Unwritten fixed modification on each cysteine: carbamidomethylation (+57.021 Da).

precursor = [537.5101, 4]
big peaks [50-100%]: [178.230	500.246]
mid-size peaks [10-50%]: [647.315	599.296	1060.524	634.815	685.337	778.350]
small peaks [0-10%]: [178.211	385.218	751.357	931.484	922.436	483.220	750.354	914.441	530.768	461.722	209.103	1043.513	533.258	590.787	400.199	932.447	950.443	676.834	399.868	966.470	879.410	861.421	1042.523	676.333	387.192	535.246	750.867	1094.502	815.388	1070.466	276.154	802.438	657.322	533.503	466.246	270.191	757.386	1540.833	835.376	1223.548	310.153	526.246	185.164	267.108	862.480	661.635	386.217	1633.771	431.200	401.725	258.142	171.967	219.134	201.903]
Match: RIDDFMTAHEERLEQEK
ID confidence: near certain, 99%
Other possibilities: none
Mods: none
Elemental formula: C90H143N27O32S
Intensity explained: 64%
Bond coverage: 13 of 16
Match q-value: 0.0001
Annotation: internal AH = 209.103, y2-18 = 258.142, internal HE = 267.108, b2 = 270.191, y2 = 276.154, internal TAH = 310.153, b3 = 385.218, y3-17 = 387.192, y9^3 = 399.868, y9^3 13C = 400.199, y6^2 = 401.725, b7-18^2 = 431.200, y7^2 = 466.246, b4-17 = 483.220, b4 = 500.246, y8^2 = 530.768, y4 = 533.258, b9-18^2 = 535.246, y9-17^2 = 590.787, y9^2 = 599.296, y10^2 = 634.815, b5 = 647.315, y11-18^2 = 676.333, y11-17^2 = 676.834, y11^2 = 685.337, y12^2 = 750.867, b12^2 = 751.357, b6 = 778.350, y6 = 802.438, y13-18^2 = 815.388, b7 = 879.410, y7-17 = 914.441, y7 = 931.484, b8 = 950.443, y8-18 = 1042.523, y8-17 = 1043.513, y8 = 1060.524, b9-17 = 1070.466

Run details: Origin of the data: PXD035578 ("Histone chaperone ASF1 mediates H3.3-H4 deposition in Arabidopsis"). This one is from Arabidopsis thaliana. Recorded for this sample: strain: Col-0; method: IP-MS, 140 min gradient, Orbitrap. The protease used was trypsin. Fragmented using HCD.